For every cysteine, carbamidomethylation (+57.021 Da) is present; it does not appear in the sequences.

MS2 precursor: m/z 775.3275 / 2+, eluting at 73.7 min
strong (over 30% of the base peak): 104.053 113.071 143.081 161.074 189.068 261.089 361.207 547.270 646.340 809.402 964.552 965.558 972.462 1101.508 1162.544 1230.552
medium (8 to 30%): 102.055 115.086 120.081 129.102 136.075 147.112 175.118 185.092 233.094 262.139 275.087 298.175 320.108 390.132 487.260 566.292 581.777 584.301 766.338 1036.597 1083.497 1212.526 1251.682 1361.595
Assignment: GMMEEYYVGEVDK
How sure: 90%
Theoretical neutral mass: 1548.6476 Da | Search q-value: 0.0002 | From protein: Cytochrome b5 heme-binding domain-containing protein (AXG93_2423s1080, A0A176VQE7) | Measured neutral mass: 1548.640 Da
Fragment matches: {"102.055": "imm E", "104.053": "imm M", "129.102": "y1-H2O", "136.075": "imm Y", "147.112": "y1", "161.074": "a2", "189.068": "b2", "233.094": "internal ME-CO", "261.089": "internal ME", "262.139": "y2", "320.108": "b3", "361.207": "y3", "390.132": "internal MEE", "547.270": "y5", "646.340": "y6", "809.402": "y7", "972.462": "y8", "1083.497": "y9-H2O", "1101.508": "y9", "1230.552": "y10", "1361.595": "y11"}

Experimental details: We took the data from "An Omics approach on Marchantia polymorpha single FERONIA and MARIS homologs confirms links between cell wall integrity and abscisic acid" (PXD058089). The biological source of the sample is Marchantia polymorpha. Conditions of this sample: run type: fraction series; material: thallus with rhizoids; pooled conditions: Tak-1, Tak-2, Mpfer-1, Mpmri-1; extract: strong cation exchange fractionation; fraction: SCX fraction 6. Proteins were cut into peptides with trypsin. Instrument: Q Exactive Plus, HCD.